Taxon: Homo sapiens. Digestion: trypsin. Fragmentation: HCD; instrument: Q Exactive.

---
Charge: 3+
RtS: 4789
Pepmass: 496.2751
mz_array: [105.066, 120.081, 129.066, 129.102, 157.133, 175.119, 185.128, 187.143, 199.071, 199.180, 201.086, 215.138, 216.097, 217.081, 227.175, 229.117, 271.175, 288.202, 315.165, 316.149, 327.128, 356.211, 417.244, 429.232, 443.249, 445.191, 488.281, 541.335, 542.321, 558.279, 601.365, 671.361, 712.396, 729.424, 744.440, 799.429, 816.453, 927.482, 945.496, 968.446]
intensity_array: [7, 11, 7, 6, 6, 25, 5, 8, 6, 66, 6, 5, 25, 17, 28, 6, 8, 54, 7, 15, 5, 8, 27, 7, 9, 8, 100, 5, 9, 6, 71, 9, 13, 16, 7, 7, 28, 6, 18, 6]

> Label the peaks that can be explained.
[(175.119, "y1"), (288.202, "y2"), (417.244, "y3"), (488.281, "y4"), (601.365, "y5"), (729.424, "y6"), (816.453, "y7"), (945.496, "y8"), (227.175, "b2"), (443.249, "b4"), (542.321, "b5"), (671.361, "b6"), (271.175, "y2-17"), (712.396, "y6-17"), (356.211, "y6-18(2+)"), (799.429, "y7-17"), (927.482, "y8-18"), (199.180, "a2"), (157.133, "LA-28 internal"), (185.128, "LA internal"), (187.143, "IT-28 internal"), (199.071, "TN[+0.9840]-18 internal"), (201.086, "AE internal"), (215.138, "IT internal"), (216.097, "SQ internal"), (217.081, "TN[+0.9840] internal"), (229.117, "VE internal"), (316.149, "TN[+0.9840]V internal"), (429.232, "ITN[+0.9840]V internal"), (445.191, "TN[+0.9840]VE internal")]

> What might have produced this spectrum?
LITN[+0.9840]VESQLAEIR
Chance of being right: 95%

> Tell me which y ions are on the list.
y1, y2, y3, y4, y5, y6, y7 and y8.